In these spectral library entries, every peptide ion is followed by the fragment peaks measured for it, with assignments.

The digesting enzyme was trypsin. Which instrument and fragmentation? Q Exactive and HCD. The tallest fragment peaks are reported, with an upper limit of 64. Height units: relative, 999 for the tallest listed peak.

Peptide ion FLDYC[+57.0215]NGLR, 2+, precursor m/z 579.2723
-----
1010.4706: 32 "y8"
897.3903: 427 "y7"
858.4944: 38
828.4591: 28
796.4374: 28
782.3635: 227 "y6"
759.4381: 266
741.4199: 28
715.3753: 71
714.3785: 32
697.3640: 32
696.3702: 75
688.4007: 277
679.3465: 33
619.3001: 134 "y5"
601.3699: 79
582.3265: 31
488.2845: 109
471.2603: 32
459.2701: 60 "y4"
429.2132: 37
414.2369: 35
376.1866: 96 "b3"
374.2404: 68
367.2363: 49
345.2256: 30 "y3"
339.2414: 29
330.1421: 43
315.1671: 114
310.2133: 48
286.1759: 68
275.1719: 103
268.1664: 88
261.1602: 122 "b2"
258.1449: 113
257.1610: 58
251.1021: 38
240.1355: 30
233.1656: 629 "a2"
228.1351: 56
216.0985: 113
215.1396: 144
214.1196: 55
201.1243: 115
199.1816: 50
197.1298: 31
187.1453: 31
186.1232: 51
185.1292: 216
175.1192: 70 "y1"
173.1290: 197
163.1340: 32
157.1341: 519
147.1132: 88
136.0763: 96 "immonium Y"
130.0868: 53
129.1028: 111
120.0812: 999 "immonium F"
101.0713: 44
89.0605: 30
87.0556: 127 "immonium N"
86.0967: 840 "immonium L/I"
84.0811: 59
84.0451: 36
-----
Probability correct: 99%

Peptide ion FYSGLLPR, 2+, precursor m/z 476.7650
-----
805.4599: 63 "y7"
798.1103: 35
700.4650: 39
642.3945: 652 "y6"
635.4654: 37
555.3644: 101 "y5"
441.6027: 43
385.2582: 75 "y3"
369.1224: 397
355.0720: 49
313.1161: 116
311.1411: 55 "b2"
299.0623: 586
295.1039: 473
283.1447: 633 "a2"
281.0535: 71
272.1731: 125 "y2"
258.1447: 73 "internal SGL"
257.1050: 40
255.1464: 130 "y2-NH3"
239.0955: 999
235.1098: 54
225.0437: 510
221.0833: 196
207.1138: 97
201.0771: 63
200.1411: 51
183.0660: 120
175.1199: 82 "y1"
173.1297: 42
167.0561: 535
149.0452: 239
136.0762: 957 "immonium Y"
133.0866: 68
129.1028: 128
129.0552: 37
122.0601: 33
120.0813: 920 "immonium F"
113.0076: 31
109.0295: 106
102.0557: 37
101.0610: 34
97.0291: 81
91.0580: 83
90.0735: 34
89.0602: 74
87.0560: 38
87.0441: 39
86.0967: 575 "immonium L/I"
84.0815: 41
84.0449: 80
83.7913: 32
75.0447: 39
74.0604: 41
73.0473: 74
72.0809: 163
72.0690: 32
70.0652: 191 "immonium P"
70.0624: 50
-----
Probability correct: 99%

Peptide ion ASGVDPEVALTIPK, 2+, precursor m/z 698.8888
-----
1082.6099: 470 "y10"
969.6003: 84
967.5822: 989 "y9"
870.5262: 121 "y8"
821.4412: 174
741.4870: 191 "y7"
726.3666: 126
724.4212: 113
708.3539: 312
706.4127: 303
680.8368: 86
662.8291: 190
644.8199: 131
642.4160: 244 "y6"
625.3169: 146
611.3420: 210 "y12-NH3++"
593.3290: 587
571.3800: 110 "y5"
512.2344: 160
510.2929: 160 "internal PEVAL"
484.2950: 431 "y9++"
482.2958: 77
458.2964: 146 "y4"
441.1977: 118 "internal VDPE"
430.1925: 302 "b5"
412.1830: 136 "b5-H2O"
402.1973: 62 "a5"
397.2076: 211 "internal PEVA"
381.2495: 102
369.1416: 88
367.2335: 81
359.1558: 290 "internal SGVD"
357.2492: 117 "y3"
342.1290: 167 "internal DPE"
331.1240: 74
326.1703: 262 "internal PEV"
315.1666: 178 "b4"
313.1131: 119
299.0615: 63
295.1028: 63
287.1711: 854 "a4"
272.1237: 418 "internal GVD"
269.1599: 206
268.1654: 57
244.1653: 999 "y2"
244.1296: 146 "internal SGV"
239.0947: 120
227.1025: 262 "internal PE"
226.1545: 136 "y2-H2O"
226.1189: 71 "internal SGV-H2O"
225.0426: 69
216.1306: 72
216.0977: 445 "b3"
215.1019: 70 "internal VD"
199.1075: 109 "internal PE-CO"
198.0872: 802 "b3-H2O"
159.0766: 305 "b2"
157.0971: 255 "internal GV"
153.0659: 90
147.1128: 106 "y1"
141.0658: 173 "b2-H2O"
131.0814: 186 "a2"
129.1022: 769 "y1-H2O"
113.0707: 65
-----
Probability correct: 99%

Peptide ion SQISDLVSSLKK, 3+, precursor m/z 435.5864
-----
976.5729: 116 "y9"
889.5327: 73 "y8"
828.4716: 51
774.5026: 55 "y7"
743.4409: 642
676.3829: 148
672.4024: 142
661.4222: 218 "y6"
575.3378: 103
562.3560: 515 "y5"
545.3331: 48 "y10++"
531.2398: 59 "b5"
505.8114: 53
505.2786: 135
485.2878: 53
475.3233: 95 "y4"
472.2842: 77
462.2550: 185
403.6827: 110
395.1750: 48
347.2283: 101
330.1650: 67
329.1815: 53 "b3"
316.1498: 242 "internal ISD"
298.1399: 54 "internal ISD-H2O"
284.6815: 50
281.6801: 57 "y5++"
275.2075: 93 "y2"
270.1447: 50
264.1698: 72
260.1604: 309
255.1437: 77
244.1543: 95
243.1323: 53
242.1858: 77
234.1443: 175
229.1182: 64
216.1217: 97
216.0975: 399 "b2"
203.0660: 46
202.1080: 113
202.0823: 50
201.1230: 137
199.0711: 65 "b2-NH3"
197.1284: 90
187.1443: 131
184.2061: 116
184.1328: 65
181.0605: 150
174.0881: 52
173.1285: 121
164.0339: 62
147.1125: 148 "y1"
147.0763: 422
141.1384: 60
130.0860: 97 "y1-NH3"
130.0500: 120
129.1022: 476 "y1-H2O"
123.1170: 109
120.0440: 49
105.0659: 408
101.0705: 48 "immonium Q"
100.1121: 999
98.9842: 87
-----
Probability correct: 99%

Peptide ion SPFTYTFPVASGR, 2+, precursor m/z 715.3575
-----
1245.6272: 217 "y11"
1228.6116: 34
1227.5940: 29
1098.5566: 578 "y10"
1081.5316: 26 "y10-NH3"
1080.5432: 29 "y10-H2O"
1054.5155: 29
997.5096: 639 "y9"
979.4907: 39 "y9-H2O"
849.4577: 35
834.4458: 891 "y8"
826.3726: 27 "b7-H2O"
816.4308: 28 "y8-H2O"
733.3981: 530 "y7"
706.3516: 28 "p-H2O++"
697.3447: 77
679.3251: 62
662.8370: 57 "y12-H2O++"
661.2930: 28
660.8470: 63
642.8364: 50
596.2723: 37 "b5"
592.2769: 27
586.3304: 999 "y6"
578.2604: 88 "b5-H2O"
569.3032: 100 "y6-NH3"
568.2786: 39 "a5"
550.2633: 36
526.2959: 31
495.2229: 34
489.2797: 30 "y5"
433.2077: 202 "b4"
415.1965: 299 "b4-H2O"
405.2120: 54 "a4"
397.1859: 44
394.1747: 43
390.2099: 104 "y4"
389.1834: 31
388.1858: 35
348.1538: 32
346.1762: 130 "internal PFT"
332.1602: 249 "b3"
328.1656: 192 "internal PFT-H2O"
319.1719: 68 "y3"
314.1492: 190 "b3-H2O"
302.1481: 25 "y3-NH3"
268.1649: 44 "internal PVA"
265.1178: 43 "internal TY"
249.1231: 98 "internal FT"
245.1286: 152 "internal PF"
237.1229: 51 "internal TY-CO"
232.1401: 34 "y2"
231.1125: 38 "internal FT-H2O"
221.1279: 62 "internal FT-CO"
217.1333: 186 "internal PF-CO"
197.1285: 41 "internal PV"
185.0920: 420 "b2"
176.1061: 30
175.1188: 83 "y1"
169.1337: 38 "internal PV-CO"
157.0971: 477 "a2"
136.0757: 130 "immonium Y"
120.0807: 793 "immonium F"
115.0866: 26
-----
Probability correct: 99%

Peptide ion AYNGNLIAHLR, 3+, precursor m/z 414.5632
-----
893.5278: 46 "y8"
836.5082: 25 "y7"
802.4291: 28
780.4279: 34
722.4698: 95 "y6"
681.3712: 25
619.3705: 34
609.3854: 293 "y5"
496.3011: 473 "y4"
495.7817: 29 "y9-NH3++"
494.2942: 28
479.2742: 24 "y4-NH3"
425.2641: 103 "y3"
399.1999: 42 "internal NGNL"
382.1746: 28
354.1783: 28
353.2211: 31 "y6-NH3++"
337.1514: 24
322.1882: 26 "internal IAH"
305.1964: 26 "y5++"
288.2037: 85 "y2"
286.1153: 105 "internal NGN"
285.1566: 47 "internal GNL"
278.1143: 29 "internal YN"
269.0891: 60
258.1190: 35
251.0781: 25
248.6540: 26 "y4++"
235.1065: 66 "b2"
233.0923: 25
231.1132: 24
221.1297: 28
213.1600: 51
209.1037: 40 "internal AH"
207.1135: 594 "a2"
200.1404: 31
199.1815: 32
199.1449: 46
185.1657: 80
185.1293: 37 "internal IA"
185.0931: 32
176.1076: 54
175.1197: 137 "y1"
173.1287: 35
172.0725: 149 "internal NG"
162.0768: 63
155.0455: 29
147.1133: 39
144.0773: 33 "internal NG-CO"
144.0660: 55
136.0763: 999 "immonium Y"
134.0816: 24
133.0863: 53
130.1597: 105
130.0869: 35
129.1027: 63
127.0510: 28
120.0812: 235
110.0719: 47 "immonium H"
102.0557: 27
89.0599: 71
88.0396: 43
87.0557: 125 "immonium N"
86.0967: 426 "immonium L/I"
-----
Probability correct: 99%